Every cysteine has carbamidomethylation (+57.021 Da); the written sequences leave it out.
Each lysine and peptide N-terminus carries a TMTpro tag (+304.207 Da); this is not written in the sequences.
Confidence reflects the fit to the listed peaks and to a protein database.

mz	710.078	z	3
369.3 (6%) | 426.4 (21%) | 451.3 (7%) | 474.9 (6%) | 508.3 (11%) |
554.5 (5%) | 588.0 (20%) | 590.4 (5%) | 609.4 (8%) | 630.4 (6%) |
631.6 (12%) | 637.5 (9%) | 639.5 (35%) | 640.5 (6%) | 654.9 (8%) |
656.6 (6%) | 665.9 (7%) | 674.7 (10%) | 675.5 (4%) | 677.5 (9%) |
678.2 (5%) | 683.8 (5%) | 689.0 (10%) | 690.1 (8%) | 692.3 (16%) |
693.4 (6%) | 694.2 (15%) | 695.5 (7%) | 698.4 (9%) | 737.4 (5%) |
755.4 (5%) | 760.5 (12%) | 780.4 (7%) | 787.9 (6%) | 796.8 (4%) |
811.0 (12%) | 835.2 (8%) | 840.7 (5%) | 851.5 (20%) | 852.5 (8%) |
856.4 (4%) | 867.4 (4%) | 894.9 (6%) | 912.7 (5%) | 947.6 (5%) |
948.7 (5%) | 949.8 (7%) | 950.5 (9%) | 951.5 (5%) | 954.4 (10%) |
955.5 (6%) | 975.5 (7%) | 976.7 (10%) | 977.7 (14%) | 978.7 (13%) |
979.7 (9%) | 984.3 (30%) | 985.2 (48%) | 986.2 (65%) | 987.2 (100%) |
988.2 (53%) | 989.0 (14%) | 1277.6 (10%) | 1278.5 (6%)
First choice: KNPPESSGNTGK
ID confidence: very high, 99%
Close rivals: none
Monoisotopic mass: 2127.2106 Da
Explained intensity: 29%
Cleavages seen: 9 of 11
Order not fixed by the main ion series: P4-E5, G8-N9
Interpreted peaks: 451.3 y1 +K; 508.3 y2 +G; 609.4 y3 +T; 780.4 y5 +GN; 867.4 y6 +S; 954.4 y7 +S; 1277.6 y10 +PPE; 639.5 y10++; 737.4 b1 +K; 369.3 b1++; 851.5 b2 +N; 426.4 b2++; 948.7 b3 +P; 474.9 b3++; 588.0 b5++ +PE; 631.6 b6++ +S; 674.7 b7++ +S; 760.5 b9++ +GN; 811.0 b10++ +T; 852.5 b2 13C; 955.5 y7 13C; 1278.5 y10 13C

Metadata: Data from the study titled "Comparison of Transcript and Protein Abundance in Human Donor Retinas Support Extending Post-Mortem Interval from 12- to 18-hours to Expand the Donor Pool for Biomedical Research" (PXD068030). Derived from Homo sapiens. The study tested whether extending the post-mortem interval from 12 to 18 hours changes transcript and protein abundance in human donor retinas. Paired eyes from 7 donors were used: the right eye retina was preserved at 12 hours and the left eye at 18 hours. Proteins were measured by TMTpro 16-plex quantitative proteomics, with all samples in one multiplex split into high-pH fractions. The sample: material: retina (macular punch inferior to fovea); mixed in multiplex: post-mortem interval 12 h and 18 h, 7 donors; fraction: high pH fraction 24% acetonitrile. The proteins underwent trypsin digestion. Note that the data were acquired on Orbitrap Eclipse with CID fragmentation. Fragment m/z values are accurate only to about 0.5.